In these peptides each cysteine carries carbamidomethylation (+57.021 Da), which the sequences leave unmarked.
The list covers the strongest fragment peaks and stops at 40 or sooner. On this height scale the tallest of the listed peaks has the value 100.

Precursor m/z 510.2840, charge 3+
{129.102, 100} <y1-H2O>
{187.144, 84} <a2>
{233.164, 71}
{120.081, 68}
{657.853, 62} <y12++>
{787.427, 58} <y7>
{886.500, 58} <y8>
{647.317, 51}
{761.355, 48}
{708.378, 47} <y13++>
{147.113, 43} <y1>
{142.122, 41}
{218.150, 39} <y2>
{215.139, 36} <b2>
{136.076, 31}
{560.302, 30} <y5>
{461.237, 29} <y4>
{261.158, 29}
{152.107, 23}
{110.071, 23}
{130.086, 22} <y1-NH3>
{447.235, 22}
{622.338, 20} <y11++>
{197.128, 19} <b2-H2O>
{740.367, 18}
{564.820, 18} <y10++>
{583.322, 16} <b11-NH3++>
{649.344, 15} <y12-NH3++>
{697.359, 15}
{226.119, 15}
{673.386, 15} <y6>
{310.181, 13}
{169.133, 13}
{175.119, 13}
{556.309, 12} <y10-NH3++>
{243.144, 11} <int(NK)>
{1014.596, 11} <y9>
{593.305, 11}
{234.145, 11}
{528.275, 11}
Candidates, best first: {"LTADNKVNIVNEAK": "99%"}
Mods: none
Elemental formula: C65H113N19O23
Calculated mass: 1527.8257 Da
Matched intensity: 59%
Bond coverage: 12 of 13
Precursor neutral mass: 1527.830 Da
Residues whose order the peaks leave open: N11-E12

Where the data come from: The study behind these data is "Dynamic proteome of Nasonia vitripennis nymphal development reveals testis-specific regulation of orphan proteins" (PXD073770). Material from Nasonia vitripennis was analysed. Proteins were proteolysed with trypsin. Note that the instrument was Q Exactive HF.